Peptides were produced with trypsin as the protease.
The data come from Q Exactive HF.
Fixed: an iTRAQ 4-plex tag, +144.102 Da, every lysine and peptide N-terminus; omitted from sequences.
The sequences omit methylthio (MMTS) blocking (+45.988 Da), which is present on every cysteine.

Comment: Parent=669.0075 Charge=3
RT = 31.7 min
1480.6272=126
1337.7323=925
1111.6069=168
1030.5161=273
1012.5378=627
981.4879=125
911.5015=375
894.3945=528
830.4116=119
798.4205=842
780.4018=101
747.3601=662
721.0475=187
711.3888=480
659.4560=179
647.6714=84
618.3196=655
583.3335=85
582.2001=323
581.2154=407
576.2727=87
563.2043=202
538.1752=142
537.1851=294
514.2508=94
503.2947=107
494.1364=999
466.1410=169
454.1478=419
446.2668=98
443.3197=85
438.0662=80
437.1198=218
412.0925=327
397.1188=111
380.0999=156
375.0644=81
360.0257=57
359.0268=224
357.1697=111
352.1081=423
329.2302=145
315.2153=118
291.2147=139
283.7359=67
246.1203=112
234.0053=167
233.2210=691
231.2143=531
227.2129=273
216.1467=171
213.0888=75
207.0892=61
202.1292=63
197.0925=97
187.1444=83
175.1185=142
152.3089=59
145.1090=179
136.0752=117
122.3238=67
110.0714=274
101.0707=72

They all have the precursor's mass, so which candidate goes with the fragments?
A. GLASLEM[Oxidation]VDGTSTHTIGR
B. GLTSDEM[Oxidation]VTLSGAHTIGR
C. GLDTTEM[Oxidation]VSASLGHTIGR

B

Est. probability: 99%
Fragment matches: 110.0714 [Imm-H]; 145.1090 [tag ion]; 175.1185 [y1]; 202.1292 [b1]; 315.2153 [b2]; 446.2668 [y4]; 503.2947 [b4]; 583.3335 [y5]; 618.3196 [b5]; 647.6714 [precursor-CH4SO³⁺]; 711.3888 [y7]; 747.3601 [b6]; 780.4018 [y8-H2O]; 798.4205 [y8]; 894.3945 [b7]; 911.5015 [y9]; 1012.5378 [y10]; 1030.5161 [b9-CH4SO]; 1111.6069 [y11]